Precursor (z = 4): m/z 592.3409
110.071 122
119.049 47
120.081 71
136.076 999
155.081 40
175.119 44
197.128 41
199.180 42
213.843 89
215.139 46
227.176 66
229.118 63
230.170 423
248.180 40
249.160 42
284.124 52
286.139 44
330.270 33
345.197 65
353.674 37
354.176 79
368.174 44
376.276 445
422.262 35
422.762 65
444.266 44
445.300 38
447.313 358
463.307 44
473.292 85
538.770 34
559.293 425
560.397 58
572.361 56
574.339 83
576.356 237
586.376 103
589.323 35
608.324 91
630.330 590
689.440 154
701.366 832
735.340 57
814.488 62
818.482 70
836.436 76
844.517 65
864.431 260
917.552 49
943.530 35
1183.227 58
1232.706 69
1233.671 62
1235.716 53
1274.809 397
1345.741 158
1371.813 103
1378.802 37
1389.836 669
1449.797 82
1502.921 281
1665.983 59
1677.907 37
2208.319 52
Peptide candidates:
#1 [TMT6plex]-DVDAAYLNK[TMT6plex]VELEAK[TMT6plex] with an M+1 precursor	good
Molecular formula: C98[13C]12H180N21[15N]3O32 | Calculated monoisotopic mass: 2364.3509 Da | Intensity explained: 62% | Bonds covered: 13 of 14 | Neutral mass: 2365.334 Da (M+1 peak)
Peak assignments: 136.08 = Imm-Y, 229.12 = int(VE), 230.17 = intact tag, 286.14 = int(VDA), 345.20 = b(1), 376.28 = y(1), 444.27 = b(2), 447.31 = y(2), 559.29 = b(3), 576.36 = y(3), 586.38 = int(K[TMT6plex]VE), 630.33 = b(4), 689.44 = y(4), 701.37 = b(5), 818.48 = y(5), 836.44 = a(6), 864.43 = b(6), 917.55 = y(6), 1274.81 = y(7)

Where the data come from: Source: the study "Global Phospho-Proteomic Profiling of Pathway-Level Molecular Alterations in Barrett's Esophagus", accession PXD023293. This sample is of Homo sapiens origin. Experimental condition: material: esophageal biopsy; multiplexed: Barrett's esophagus, paired adjacent normal and non-Barrett's control biopsies. Digestion: trypsin. Measurements were performed with Q Exactive HF-X as the instrument. Processing: isotope clusters collapsed and converted to charge 1; other peaks left as measured.